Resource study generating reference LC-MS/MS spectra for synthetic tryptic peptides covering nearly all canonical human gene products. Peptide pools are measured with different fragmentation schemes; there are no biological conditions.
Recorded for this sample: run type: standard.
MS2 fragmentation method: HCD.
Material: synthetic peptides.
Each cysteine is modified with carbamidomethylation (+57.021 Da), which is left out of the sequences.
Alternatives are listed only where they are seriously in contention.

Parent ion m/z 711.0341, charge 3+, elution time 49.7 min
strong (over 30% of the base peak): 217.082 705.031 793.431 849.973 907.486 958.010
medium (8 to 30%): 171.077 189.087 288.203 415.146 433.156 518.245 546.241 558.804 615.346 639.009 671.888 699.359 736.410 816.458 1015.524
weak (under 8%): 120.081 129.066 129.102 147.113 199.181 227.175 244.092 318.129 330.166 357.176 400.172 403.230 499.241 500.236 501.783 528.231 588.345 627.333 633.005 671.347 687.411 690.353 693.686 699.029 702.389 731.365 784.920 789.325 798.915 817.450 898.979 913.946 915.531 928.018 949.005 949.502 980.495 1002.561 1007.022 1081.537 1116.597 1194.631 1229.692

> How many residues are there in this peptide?
19 residues in total.

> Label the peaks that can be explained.
189.087 a2, 199.181 internal IL-CO, 217.082 b2, 227.175 internal IL, 244.092 internal NE, 288.203 y2, 318.129 b3, 330.166 internal TDI, 357.176 internal INE, 403.230 y3, 415.146 b4-H2O, 433.156 b4, 501.783 y9^2, 518.245 a5, 528.231 b5-H2O, 546.241 b5, 558.804 y10^2, 588.345 y5, 615.346 y11^2, 639.009 y17^3, 671.888 y12^2, 687.411 y6, 705.031 prec-H2O^3, 736.410 y13^2, 784.920 y14-NH3^2, 789.325 b7, 793.431 y14^2, 816.458 y7, 849.973 y15^2, 898.979 y16-NH3^2, 907.486 y16^2, 915.531 y8, 949.005 y17-H2O^2, 949.502 y17-NH3^2, 958.010 y17^2, 1002.561 y9, 1015.524 y18^2, 1116.597 y10, 1229.692 y11

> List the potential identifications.
TDTDINEILNSVEVGKDLR (secure, 99%)